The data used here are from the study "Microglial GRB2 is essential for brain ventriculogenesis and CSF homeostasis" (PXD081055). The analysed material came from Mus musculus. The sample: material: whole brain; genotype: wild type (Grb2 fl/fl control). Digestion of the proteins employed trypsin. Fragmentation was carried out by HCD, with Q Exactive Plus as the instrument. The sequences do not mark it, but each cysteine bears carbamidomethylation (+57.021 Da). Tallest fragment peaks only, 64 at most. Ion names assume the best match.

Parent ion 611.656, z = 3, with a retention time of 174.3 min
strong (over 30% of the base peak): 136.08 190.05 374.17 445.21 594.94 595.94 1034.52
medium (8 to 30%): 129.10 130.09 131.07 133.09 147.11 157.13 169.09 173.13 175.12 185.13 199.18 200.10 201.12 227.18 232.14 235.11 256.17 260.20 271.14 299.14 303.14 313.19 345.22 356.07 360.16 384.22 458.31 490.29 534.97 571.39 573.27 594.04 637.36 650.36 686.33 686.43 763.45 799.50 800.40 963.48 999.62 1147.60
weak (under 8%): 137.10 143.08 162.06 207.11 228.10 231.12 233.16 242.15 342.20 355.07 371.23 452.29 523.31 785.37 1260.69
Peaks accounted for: 190.05 -> b1, 136.08 -> Y immonium, 374.17 -> b3, 1034.52 -> y8, 445.21 -> b4, 303.14 -> b2, 963.48 -> y7, 637.36 -> y5, 384.22 -> internal IAAQ, 490.29 -> y4, 271.14 -> internal AAQ, 185.13 -> internal IA, 260.20 -> y2, 129.10 -> y1-H2O, 1147.60 -> y9, 199.18 -> internal LL-CO, 147.11 -> y1, 200.10 -> internal AQ, 157.13 -> internal IA-CO, 130.09 -> y1-NH3, 227.18 -> internal LL, 313.19 -> internal AQL, 256.17 -> internal IAA, 573.27 -> b5, 235.11 -> internal AY, 242.15 -> internal QL, 1260.69 -> y10, 143.08 -> internal AA, 207.11 -> internal AY-CO, 371.23 -> y3-H2O, 162.06 -> a1
Best match: [+42.0106]-M[+15.9949]IAAQLLAYYFTELK
Match probability: 0.99
Chemical formula: C87H133N17O24S; Theoretical neutral mass: 1831.9430 Da; Matched intensity: 59%; Bonds covered: 12 of 14; Order not fixed by the main ion series: T12-E13